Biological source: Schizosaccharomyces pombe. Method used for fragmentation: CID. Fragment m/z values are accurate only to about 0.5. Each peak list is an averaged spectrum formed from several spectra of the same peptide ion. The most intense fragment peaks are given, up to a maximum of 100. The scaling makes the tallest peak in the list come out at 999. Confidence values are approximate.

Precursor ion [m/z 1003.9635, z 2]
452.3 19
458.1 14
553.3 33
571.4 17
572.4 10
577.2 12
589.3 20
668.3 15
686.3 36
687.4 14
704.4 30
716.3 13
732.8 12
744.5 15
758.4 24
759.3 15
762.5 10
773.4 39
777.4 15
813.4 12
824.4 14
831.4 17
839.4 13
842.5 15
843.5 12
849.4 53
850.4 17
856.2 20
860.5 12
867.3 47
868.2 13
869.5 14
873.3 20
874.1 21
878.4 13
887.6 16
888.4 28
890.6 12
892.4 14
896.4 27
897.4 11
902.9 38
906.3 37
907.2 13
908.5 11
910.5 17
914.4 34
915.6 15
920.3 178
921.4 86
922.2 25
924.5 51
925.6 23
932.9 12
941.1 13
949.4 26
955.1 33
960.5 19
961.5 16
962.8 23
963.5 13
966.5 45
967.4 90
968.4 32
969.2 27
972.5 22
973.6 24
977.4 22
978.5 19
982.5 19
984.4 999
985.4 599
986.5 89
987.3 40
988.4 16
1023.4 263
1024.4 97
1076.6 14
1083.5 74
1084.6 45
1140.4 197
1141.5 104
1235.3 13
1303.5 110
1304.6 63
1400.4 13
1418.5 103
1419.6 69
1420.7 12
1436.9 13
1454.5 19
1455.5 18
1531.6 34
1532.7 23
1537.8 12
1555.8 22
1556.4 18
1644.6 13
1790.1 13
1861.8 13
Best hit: TC[Carbamidomethyl]TLLDYGVPNGYTSM[Oxidation]AK 99%
Intensity explained: 70%
Source protein: Saccharopine dehydrogenase [NADP(+), L-glutamate-forming] (lys9, O59711)
Protein's organism: Schizosaccharomyces pombe
Order not fixed by the main ion series: T1-C2, T3-L4, P10-N11, G12-Y13, S15-K18
Peak identities: 553.3 y5, 589.3 b5, 686.3 b6-H2O, 687.4 b6-H2O 13C, 704.4 b6, 773.4 y7, 849.4 b7-H2O, 850.4 b7-H2O 13C, 867.3 b7, 868.2 b7 13C, 873.3 y16++, 896.4 a8, 906.3 b8-H2O, 907.2 b8-H2O 13C, 924.5 b8, 925.6 b8 13C, 966.5 y9-H2O, 967.4 y9-NH3, 968.4 y9-NH3 13C, 984.4 y9, 985.4 y9 13C, 1023.4 b9, 1024.4 b9 13C, 1083.5 y10, 1084.6 y10 13C, 1140.4 y11, 1141.5 y11 13C, 1303.5 y12, 1304.6 y12 13C, 1418.5 y13, 1419.6 y13 13C, 1531.6 y14, 1532.7 y14 13C, 1555.8 b14